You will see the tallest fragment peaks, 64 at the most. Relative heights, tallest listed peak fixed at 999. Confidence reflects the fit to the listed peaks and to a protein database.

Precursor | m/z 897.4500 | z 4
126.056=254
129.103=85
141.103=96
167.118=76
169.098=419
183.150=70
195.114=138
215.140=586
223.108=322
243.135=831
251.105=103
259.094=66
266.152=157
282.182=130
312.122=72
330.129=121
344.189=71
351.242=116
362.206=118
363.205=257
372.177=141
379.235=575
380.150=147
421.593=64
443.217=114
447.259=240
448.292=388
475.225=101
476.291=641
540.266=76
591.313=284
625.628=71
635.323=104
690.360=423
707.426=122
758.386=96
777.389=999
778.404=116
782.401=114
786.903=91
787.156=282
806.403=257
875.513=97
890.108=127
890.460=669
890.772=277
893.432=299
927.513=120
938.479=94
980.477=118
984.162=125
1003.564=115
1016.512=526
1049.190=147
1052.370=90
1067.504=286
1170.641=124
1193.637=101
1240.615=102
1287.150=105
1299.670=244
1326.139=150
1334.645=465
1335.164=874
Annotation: b2 at 243.14, int. PPPAL at 476.29, a2 at 215.14, int. PPAL at 379.24, y26++ at 1334.65, y9 at 893.43, y11 at 1067.50, y5 at 591.31, int. APPP at 363.21, y8 at 806.40, int. APP at 266.15, y26-NH3++ at 1326.14, b3 at 372.18, int. PAL at 282.18, y26+++ at 890.11, int. EEA at 330.13, y10 at 980.48, y3 at 362.21, b4 at 443.22, y1-H2O at 129.10, b5 at 540.27, int. EEA-H2O at 312.12, y3-H2O at 344.19
Suggested sequence: LEEAPPPALPPPPRPVADKDTSNESSSGSATQNTK isolated at M+1
Confidence: 80%
Lower-ranked matches: LEEAPPPALPPPPRPVADKDTSN[Deamidated]ESSSGSATQNTK (confidence 10%)

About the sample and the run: Species of origin: Homo sapiens. Protease: trypsin. MS2 fragmentation method: HCD.